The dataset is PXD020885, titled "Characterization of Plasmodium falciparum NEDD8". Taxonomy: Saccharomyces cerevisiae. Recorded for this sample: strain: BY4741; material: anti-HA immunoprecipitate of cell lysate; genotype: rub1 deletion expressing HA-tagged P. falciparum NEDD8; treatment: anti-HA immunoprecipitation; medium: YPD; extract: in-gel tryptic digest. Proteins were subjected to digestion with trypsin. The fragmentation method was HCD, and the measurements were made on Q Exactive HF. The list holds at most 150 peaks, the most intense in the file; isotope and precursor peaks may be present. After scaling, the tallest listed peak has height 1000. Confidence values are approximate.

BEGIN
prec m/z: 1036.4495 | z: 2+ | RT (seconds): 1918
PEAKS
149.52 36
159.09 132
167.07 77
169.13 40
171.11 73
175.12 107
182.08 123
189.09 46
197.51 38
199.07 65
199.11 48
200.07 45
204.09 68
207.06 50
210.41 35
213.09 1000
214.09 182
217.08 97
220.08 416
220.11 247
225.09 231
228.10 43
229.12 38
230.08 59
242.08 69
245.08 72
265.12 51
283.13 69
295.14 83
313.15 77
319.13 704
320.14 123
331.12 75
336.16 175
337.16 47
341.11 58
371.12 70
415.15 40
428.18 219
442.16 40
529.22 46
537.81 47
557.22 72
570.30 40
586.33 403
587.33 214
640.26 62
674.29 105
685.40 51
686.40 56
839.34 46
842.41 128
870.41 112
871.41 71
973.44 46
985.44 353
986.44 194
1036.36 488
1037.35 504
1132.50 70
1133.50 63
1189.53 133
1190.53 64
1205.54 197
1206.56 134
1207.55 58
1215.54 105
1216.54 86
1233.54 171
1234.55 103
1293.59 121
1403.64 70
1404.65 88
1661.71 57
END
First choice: DTWDRPVDFTPTNDETY (confidence 0.99)
Chemical formula: C91H126N22O34; Calculated monoisotopic mass: 2070.8807 Da; Explained intensity: 23%; Bond coverage: 8 of 16; From protein: Acetyl-CoA carboxylase (ACC1, Q00955); Taxon: Saccharomyces cerevisiae; Measured neutral mass: 2070.884 Da; Specificity: one end was not made by the enzyme; Stretches of unproven order: D1-T2, W3-R5, P6-V7, P11-E15
Interpreted peaks: 182.08 y1, 283.13 y2, 839.34 y7, 217.08 b2, 674.29 b5, 870.41 b7, 985.44 b8, 1132.50 b9, 1233.54 b10, 265.12 y2-H2O, 199.07 b2-H2O, 1215.54 b10-H2O, 189.09 a2, 295.14 PTN-H2O internal, 313.15 PTN internal, 331.12 TND internal, 428.18 PTND internal, 557.22 PTNDE internal, 159.09 imm(W), 871.41 b7 iso1, 1133.50 b9 iso1, 1216.54 b10-H2O iso1